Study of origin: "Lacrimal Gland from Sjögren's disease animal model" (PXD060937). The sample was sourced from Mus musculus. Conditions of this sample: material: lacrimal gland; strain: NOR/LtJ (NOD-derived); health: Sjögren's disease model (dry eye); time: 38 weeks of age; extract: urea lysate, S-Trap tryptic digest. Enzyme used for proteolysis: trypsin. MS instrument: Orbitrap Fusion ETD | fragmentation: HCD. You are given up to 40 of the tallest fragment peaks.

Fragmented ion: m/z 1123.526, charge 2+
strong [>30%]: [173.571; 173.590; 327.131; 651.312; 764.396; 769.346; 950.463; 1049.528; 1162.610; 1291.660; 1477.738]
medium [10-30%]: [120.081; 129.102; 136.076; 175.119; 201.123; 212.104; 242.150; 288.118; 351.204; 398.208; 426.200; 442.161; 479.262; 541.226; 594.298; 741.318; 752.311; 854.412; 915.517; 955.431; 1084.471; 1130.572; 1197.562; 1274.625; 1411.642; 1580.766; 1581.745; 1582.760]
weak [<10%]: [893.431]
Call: DLDPNDVWEIVGELGDGAFGK - fairly confident
Monoisotopic mass: 2245.0539 Da | Explained intensity: 66% | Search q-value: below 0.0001
Peak labels: {"y3": 351.20, "y5": 479.26, "y6": 594.30, "y7": 651.31, "y8": 764.40, "y9": 893.43, "y10": 950.46, "y11": 1049.53, "y12": 1162.61, "y13": 1291.66, "y14": 1477.74, "b7": 769.35, "b8": 955.43, "b9": 1084.47, "b10": 1197.56, "y1-H2O": 129.10, "y13-NH3": 1274.63, "b7-NH3": 752.31, "a2": 201.12, "int PN": 212.10, "int DPN": 327.13, "int PNDV": 426.20, "int DPND": 442.16, "int PNDVWE": 741.32, "immonium F": 120.08}